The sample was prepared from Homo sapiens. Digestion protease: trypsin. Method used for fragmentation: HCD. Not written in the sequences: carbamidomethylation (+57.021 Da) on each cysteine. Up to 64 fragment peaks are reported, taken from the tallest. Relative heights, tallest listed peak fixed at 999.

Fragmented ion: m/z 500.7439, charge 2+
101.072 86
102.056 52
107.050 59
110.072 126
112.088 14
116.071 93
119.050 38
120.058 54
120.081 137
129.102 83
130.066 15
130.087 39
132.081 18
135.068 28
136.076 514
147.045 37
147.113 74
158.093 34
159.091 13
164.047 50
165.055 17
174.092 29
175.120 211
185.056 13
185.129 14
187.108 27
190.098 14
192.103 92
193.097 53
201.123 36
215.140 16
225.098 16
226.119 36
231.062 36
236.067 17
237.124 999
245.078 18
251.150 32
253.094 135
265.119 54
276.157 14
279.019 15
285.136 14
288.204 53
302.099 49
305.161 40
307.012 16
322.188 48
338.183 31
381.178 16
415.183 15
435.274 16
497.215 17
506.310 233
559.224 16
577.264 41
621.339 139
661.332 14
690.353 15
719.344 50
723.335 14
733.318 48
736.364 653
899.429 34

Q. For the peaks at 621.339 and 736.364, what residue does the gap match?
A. The observed gap, 115.025, agrees with the residue mass of asparagine (N) with deamidation, 115.027.

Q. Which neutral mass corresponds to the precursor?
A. It comes to 999.473 Da, via (m/z − 1.00728) × 2.

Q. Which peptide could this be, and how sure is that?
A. TYN[Deamidated]DALFR
Conf.: 0.99
Other contenders: n/a

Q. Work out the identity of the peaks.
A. immonium R-NH3 = 112.088, immonium F = 120.081, immonium Y = 136.076, y1-NH3 = 158.093, y1 = 175.120, AL internal = 185.129, N[Deamidated]D internal = 231.062, a2 = 237.124, b2 = 265.119, N[Deamidated]DA internal = 302.099, y2-NH3 = 305.161, y2 = 322.188, N[Deamidated]DAL internal = 415.183, y3 = 435.274, y4 = 506.310, y5 = 621.339, y6-NH3 = 719.344, y6 = 736.364, y7 = 899.429

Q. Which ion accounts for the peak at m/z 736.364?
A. At m/z 736.364 the ion is y6, which denotes the last 6 residues (NDALFR), charge 1+.

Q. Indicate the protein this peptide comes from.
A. Claudin domain-containing protein 1 (CLDND1, Q9NY35), residues 63 to 70.